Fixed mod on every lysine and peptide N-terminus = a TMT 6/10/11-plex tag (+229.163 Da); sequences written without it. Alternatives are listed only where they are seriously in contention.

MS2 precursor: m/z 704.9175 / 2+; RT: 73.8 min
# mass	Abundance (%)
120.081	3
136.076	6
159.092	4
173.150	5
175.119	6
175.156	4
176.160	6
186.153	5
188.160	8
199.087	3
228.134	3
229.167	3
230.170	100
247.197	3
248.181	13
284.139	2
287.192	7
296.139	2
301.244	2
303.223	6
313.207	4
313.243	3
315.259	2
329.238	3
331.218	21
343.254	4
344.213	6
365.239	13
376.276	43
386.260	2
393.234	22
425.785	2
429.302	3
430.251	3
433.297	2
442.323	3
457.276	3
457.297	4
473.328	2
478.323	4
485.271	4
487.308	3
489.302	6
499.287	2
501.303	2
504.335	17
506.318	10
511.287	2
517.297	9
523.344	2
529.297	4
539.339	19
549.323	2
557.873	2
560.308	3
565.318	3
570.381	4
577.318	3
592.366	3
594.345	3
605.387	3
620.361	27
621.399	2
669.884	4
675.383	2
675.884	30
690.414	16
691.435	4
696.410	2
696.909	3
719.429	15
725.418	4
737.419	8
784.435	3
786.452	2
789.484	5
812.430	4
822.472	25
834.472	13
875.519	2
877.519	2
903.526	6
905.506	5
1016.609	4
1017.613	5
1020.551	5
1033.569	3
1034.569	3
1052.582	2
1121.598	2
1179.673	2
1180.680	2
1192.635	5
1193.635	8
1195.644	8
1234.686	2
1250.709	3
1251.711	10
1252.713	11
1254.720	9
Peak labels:
136.076 imm(Y)
159.092 imm(W)
230.170 intact tag
365.239 a1
376.276 y1
393.234 b1
478.323 a2
487.308 y2-NH3
504.335 y2
506.318 b2
592.366 a3
620.361 b3
690.414 y3
691.435 a4
696.410 p-NH3²⁺
696.909 p-NH3²⁺+i
719.429 b4
789.484 y4
877.519 a5
903.526 y5
905.506 b5
1016.609 y6
1033.569 b6
1034.569 b6+i
Proposed peptides: {"YLNVWQK": 0.90}
Mods: only the fixed ones
Chemical formula: C62[13C]8H107N13[15N]2O15
Theoretical neutral mass: 1407.8280 Da
Explained intensity: 45%
Bonds covered: 6 of 6
Source protein: Nedd8-activating enzyme E1 regulatory subunit (APP-BP1, Q9VTE9)
Protein positions: 219-225
Residues the ladder does not order: none

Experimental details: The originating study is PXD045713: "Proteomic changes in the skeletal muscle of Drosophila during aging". The specimen is from Drosophila melanogaster. Conditions of this sample: run type: fraction series; strain: w1118; material: thorax (skeletal muscle), male; mixed conditions: age 1 week and 8 weeks; fraction: 15. Proteins were cut into peptides with trypsin. Spectra were acquired by HCD fragmentation; the instrument was Orbitrap Fusion.